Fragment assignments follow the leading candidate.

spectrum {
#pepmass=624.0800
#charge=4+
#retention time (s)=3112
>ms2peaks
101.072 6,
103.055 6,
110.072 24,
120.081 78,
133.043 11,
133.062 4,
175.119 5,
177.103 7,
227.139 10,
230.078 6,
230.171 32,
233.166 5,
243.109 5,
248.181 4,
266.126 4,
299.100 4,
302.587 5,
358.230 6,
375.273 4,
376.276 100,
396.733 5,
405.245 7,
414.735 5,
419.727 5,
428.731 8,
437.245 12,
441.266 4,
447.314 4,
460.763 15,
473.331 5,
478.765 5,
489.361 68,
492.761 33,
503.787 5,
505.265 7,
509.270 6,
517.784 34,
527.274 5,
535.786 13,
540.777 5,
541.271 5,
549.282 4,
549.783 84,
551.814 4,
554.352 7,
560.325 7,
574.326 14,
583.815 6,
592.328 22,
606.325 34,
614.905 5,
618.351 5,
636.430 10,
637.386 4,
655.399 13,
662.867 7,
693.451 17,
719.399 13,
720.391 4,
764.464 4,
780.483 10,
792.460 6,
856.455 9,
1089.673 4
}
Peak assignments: 376.276 y1 | 489.361 y2 | 636.430 y3 | 693.451 y4 | 780.483 y5 | 358.230 b2 | 505.265 b3 | 618.351 b4 | 719.399 b5 | 856.455 b6 | 428.731 b6(2+) | 492.761 b7(2+) | 549.783 b8(2+) | 606.325 b9(2+) | 662.867 b10(2+) | 441.266 b3-64 | 554.352 b4-64 | 655.399 b5-64 | 792.460 b6-64 | 419.727 b6-18(2+) | 540.777 b8-18(2+) | 541.271 b8-17(2+) | 230.078 int ND | 243.109 int QN | 266.126 int HQ | 101.072 Q immonium | 110.072 H immonium | 120.081 F immonium | 133.043 C(cam) immonium | 230.171 cleaved tag
Putative peptide: [+229.1629]-GAM[+15.9949]ITHQNIINDC[+57.0215]SGFIK[+229.1629] (very high, 99%)
Mods: a TMT 6/10/11-plex tag on the N-terminus, oxidation on M3, carbamidomethylation on C13 and a TMT 6/10/11-plex tag on K18
Molecular formula: C102[13C]8H179N27[15N]2O32S2
Calculated monoisotopic mass: 2492.2921 Da
Precursor error: -0.5 ppm
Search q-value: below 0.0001
Species: Mus musculus
Neutral mass: 2492.291 Da
Residues whose order the peaks leave open: G1-A2, N11-C13

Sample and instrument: Taxon: Mus musculus. Sample conditions: material: skeletal muscle. Enzymatic digestion was performed using trypsin. The measurements were made on Q Exactive HF.